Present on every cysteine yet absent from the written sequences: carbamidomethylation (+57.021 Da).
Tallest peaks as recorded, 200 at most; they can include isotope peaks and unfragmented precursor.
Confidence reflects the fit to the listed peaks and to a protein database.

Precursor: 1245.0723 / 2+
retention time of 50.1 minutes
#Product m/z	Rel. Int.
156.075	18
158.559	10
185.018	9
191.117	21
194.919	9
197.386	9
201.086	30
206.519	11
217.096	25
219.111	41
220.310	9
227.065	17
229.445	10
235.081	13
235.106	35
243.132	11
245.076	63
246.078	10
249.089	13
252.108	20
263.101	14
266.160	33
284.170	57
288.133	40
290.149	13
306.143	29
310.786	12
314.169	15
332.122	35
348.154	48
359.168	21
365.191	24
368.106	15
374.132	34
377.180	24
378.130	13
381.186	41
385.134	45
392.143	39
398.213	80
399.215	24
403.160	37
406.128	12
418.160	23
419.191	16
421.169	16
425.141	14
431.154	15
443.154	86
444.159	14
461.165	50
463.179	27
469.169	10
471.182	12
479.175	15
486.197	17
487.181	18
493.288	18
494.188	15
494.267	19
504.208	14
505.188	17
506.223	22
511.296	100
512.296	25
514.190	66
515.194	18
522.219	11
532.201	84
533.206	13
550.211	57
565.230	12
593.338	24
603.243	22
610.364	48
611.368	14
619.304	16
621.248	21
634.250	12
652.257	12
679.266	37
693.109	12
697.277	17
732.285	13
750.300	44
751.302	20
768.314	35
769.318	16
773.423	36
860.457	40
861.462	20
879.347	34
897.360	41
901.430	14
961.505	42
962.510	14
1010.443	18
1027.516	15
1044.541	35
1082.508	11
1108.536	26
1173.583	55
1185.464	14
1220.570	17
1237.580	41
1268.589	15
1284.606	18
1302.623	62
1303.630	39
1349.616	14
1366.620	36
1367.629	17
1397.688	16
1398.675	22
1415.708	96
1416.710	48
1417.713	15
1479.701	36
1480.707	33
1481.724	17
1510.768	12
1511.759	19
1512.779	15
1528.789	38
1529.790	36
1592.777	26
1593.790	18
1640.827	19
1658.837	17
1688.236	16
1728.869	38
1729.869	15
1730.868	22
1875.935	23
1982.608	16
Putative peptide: EDFSAFAEILEEM(ox)TSYVLNHK
Confidence: very strong
PTMs: oxidation on M13
Formula: C111H165N25O38S
Precursor mass error: -6.7 ppm
Matched intensity: 70%
Cleavages seen: 18 of 20
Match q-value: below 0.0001
Protein: DNA-binding protein (Fjoh_2199, A5FHT6)
Protein's organism: Flavobacterium johnsoniae
Fragment ions:
| m/z | ion |
|---|---|
| 284.170 | y2 |
| 398.213 | y3 |
| 511.296 | y4 |
| 610.364 | y5 |
| 773.423 | y6 |
| 860.457 | y7 |
| 961.505 | y8 |
| 1108.536 | y9 |
| 1237.580 | y10 |
| 1366.620 | y11 |
| 1479.701 | y12 |
| 1592.777 | y13 |
| 245.076 | b2 |
| 392.143 | b3 |
| 479.175 | b4 |
| 550.211 | b5 |
| 697.277 | b6 |
| 768.314 | b7 |
| 897.360 | b8 |
| 1010.443 | b9 |
| 266.160 | y2-H2O |
| 381.186 | y3-NH3 |
| 493.288 | y4-H2O |
| 494.267 | y4-NH3 |
| 593.338 | y5-NH3 |
| 1044.541 | y9-CH4SO |
| 1173.583 | y10-CH4SO |
| 1302.623 | y11-CH4SO |
| 1415.708 | y12-CH4SO |
| 1528.789 | y13-CH4SO |
| 1728.869 | y15-CH4SO |
| 1875.935 | y16-CH4SO |
| 227.065 | b2-H2O |
| 374.132 | b3-H2O |
| 461.165 | b4-H2O |
| 532.201 | b5-H2O |
| 679.266 | b6-H2O |
| 750.300 | b7-H2O |
| 879.347 | b8-H2O |
| 522.219 | a5 |
| 191.117 | internal AF-CO |
| 201.086 | internal AE |
| 217.096 | internal FS-H2O |
| 219.111 | internal AF |
| 235.106 | internal FS |
| 243.132 | internal EI |
| 249.089 | internal M(ox)T |
| 252.108 | internal NH |
| 263.101 | internal DF |
| 288.133 | internal FSA-H2O |
| 290.149 | internal AFA |
| 306.143 | internal FSA |
| 314.169 | internal AEI |
| 348.154 | internal FAE |
| 365.191 | internal LNH |
| 377.180 | internal SAFA |
| 378.130 | internal EM(ox)T |
| 406.128 | internal EEM(ox) |
| 419.191 | internal AFAE |
| 421.169 | internal DFSA |
| 246.078 | b2 13C |
| 399.215 | y3 13C |
| 512.296 | y4 13C |
| 533.206 | b5-H2O 13C |
| 611.368 | y5 13C |
| 751.302 | b7-H2O 13C |
| 769.318 | b7 13C |
| 861.462 | y7 13C |
| 962.510 | y8 13C |
| 1303.630 | y11-CH4SO 13C |
| 1367.629 | y11 13C |
| 1416.710 | y12-CH4SO 13C |
| 1417.713 | y12-CH4SO 13C2 |
| 1480.707 | y12 13C |
| 1529.790 | y13-CH4SO 13C |
| 1593.790 | y13 13C |
| 1729.869 | y15-CH4SO 13C |
| 1730.868 | y15-CH4SO 13C2 |

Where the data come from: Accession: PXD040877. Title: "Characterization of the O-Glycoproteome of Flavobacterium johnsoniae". Species sampled: Flavobacterium johnsoniae UW101. Conditions of this sample: strain: UW101; material: soluble fraction; extract: SDS-PAGE gel bands, trypsin digest. Proteolysis was carried out with trypsin. MS used: Orbitrap Fusion Lumos.